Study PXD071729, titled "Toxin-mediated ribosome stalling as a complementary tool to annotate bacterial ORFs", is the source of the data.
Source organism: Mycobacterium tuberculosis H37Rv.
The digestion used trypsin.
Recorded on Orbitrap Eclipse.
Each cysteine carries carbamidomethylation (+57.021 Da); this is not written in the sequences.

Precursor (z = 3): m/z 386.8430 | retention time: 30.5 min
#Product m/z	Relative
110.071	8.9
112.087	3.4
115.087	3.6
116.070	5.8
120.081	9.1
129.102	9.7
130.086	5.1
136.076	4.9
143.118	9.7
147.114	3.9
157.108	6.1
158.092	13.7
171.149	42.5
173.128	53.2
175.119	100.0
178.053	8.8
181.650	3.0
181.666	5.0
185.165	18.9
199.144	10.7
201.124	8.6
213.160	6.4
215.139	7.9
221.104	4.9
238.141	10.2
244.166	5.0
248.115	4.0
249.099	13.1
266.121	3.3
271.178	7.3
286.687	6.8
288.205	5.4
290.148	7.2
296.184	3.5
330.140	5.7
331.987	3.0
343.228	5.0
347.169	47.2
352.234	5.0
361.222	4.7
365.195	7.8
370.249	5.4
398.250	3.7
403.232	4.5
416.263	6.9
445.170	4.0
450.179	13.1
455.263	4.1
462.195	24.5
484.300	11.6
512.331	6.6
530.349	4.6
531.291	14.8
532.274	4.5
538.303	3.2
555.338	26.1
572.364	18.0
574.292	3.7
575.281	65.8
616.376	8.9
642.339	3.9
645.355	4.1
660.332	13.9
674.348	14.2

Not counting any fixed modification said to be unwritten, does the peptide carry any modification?
The answer is no.

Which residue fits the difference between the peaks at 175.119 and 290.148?
Observed difference: 115.029. Matching residue: aspartate (D). Residue mass: 115.027.

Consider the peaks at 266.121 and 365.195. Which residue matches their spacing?
They sit 99.074 apart, and that matches valine (V) (residue mass 99.068).

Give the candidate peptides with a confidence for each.
QHVVNMCDR [very likely, 95%]

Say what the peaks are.
175.119 (y1), 158.092 (y1-NH3), 249.099 (b2-NH3), 450.179 (y3), 110.071 (imm(H)), 365.195 (b3), 290.148 (y2), 157.108 (y1-H2O), 248.115 (b2-H2O), 112.087 (imm(R-NH3)), 266.121 (b2)